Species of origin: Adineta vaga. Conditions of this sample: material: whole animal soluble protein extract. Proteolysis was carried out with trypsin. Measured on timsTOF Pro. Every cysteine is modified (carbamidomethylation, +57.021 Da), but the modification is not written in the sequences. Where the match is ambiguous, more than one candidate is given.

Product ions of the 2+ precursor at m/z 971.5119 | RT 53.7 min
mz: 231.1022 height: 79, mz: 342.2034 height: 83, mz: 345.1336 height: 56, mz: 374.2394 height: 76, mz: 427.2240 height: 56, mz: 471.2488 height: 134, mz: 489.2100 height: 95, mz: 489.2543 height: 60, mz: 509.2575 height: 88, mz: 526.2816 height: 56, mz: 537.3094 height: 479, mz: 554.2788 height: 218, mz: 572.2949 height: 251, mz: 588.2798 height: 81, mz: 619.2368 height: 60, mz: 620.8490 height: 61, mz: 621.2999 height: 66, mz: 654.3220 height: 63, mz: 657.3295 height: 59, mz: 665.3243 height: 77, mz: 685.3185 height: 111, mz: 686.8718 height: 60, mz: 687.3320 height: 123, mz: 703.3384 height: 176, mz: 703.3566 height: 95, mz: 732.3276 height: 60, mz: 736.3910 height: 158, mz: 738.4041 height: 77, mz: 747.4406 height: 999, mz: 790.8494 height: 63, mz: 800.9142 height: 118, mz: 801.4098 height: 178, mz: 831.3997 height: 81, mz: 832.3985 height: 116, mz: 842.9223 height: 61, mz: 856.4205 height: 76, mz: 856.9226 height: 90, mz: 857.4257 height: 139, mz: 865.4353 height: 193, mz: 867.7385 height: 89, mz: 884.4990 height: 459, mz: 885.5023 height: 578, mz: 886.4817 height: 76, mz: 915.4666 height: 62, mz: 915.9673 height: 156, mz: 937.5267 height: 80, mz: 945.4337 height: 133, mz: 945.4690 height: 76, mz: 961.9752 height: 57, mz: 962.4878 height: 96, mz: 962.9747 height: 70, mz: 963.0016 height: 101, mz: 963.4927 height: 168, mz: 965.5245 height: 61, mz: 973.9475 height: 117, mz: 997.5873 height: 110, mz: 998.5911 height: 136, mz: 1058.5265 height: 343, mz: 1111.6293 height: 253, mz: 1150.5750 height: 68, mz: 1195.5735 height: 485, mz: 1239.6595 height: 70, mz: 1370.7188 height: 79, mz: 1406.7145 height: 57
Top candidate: IVEETMQNIHPIYNIK (confidence 99%)
Chemical formula: C87H140N22O26S
Error: +3.2 ppm
Intensity explained: 64%
Backbone bonds with an ion: 11 of 15
Precursor neutral mass: 1941.009 Da
Assigned peaks:
  342.2034 b3+
  374.2394 y3+
  471.2488 b4+
  537.3094 y4+
  554.2788 b5-H2O+
  572.2949 b5+
  685.3185 b6-H2O+
  703.3384 b6+
  703.3566 b12++
  736.3910 y12++
  747.4406 y6+
  800.9142 y13++
  801.4098 y13++ isotope
  831.3997 b7+
  856.4205 y14-H2O++
  856.9226 y14-NH3++
  857.4257 y14-NH3++ isotope
  865.4353 y14++
  884.4990 y7+
  945.4337 b8+
  962.4878 precursor-H2O++
  963.0016 precursor-NH3++
  997.5873 y8+
  998.5911 y8+ isotope
  1058.5265 b9+
  1111.6293 y9+
  1195.5735 b10+
  1370.7188 y11+